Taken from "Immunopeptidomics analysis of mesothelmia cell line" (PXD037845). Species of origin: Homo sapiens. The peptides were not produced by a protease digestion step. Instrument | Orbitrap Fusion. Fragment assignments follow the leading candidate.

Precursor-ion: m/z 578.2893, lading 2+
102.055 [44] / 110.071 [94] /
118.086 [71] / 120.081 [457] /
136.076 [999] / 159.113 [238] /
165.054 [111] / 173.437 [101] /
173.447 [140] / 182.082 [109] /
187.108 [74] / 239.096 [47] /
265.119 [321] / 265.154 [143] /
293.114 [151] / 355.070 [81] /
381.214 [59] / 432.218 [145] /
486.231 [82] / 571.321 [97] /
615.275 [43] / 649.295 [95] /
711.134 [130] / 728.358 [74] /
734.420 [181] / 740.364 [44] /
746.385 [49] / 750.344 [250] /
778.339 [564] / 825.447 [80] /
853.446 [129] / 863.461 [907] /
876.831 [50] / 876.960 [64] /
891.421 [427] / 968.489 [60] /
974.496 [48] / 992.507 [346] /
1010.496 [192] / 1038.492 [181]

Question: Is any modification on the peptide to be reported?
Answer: No modifications to list.

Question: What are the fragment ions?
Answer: [(102.055, "immonium E"), (118.086, "y1"), (120.081, "immonium F"), (136.076, "immonium Y"), (265.119, "a2"), (265.154, "y2"), (293.114, "b2"), (486.231, "int. EEAR"), (649.295, "b5"), (734.420, "y6"), (750.344, "a6"), (778.339, "b6"), (863.461, "y7"), (891.421, "b7"), (974.496, "y8-H2O"), (992.507, "y8"), (1010.496, "a8"), (1038.492, "b8")]

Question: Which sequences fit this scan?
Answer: YEEAREIFV [99%]

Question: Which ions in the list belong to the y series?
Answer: y1, y2, y6, y7 and y8.

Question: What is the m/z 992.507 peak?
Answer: mz=992.507; ion=y8; description=the last 8 residues (EEAREIFV), charge 1+

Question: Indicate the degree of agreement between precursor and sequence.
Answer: The deviation from the calculated m/z of 578.2877 is +2.8 ppm.

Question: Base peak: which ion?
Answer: It is immonium Y at m/z 136.076: the immonium ion of tyrosine.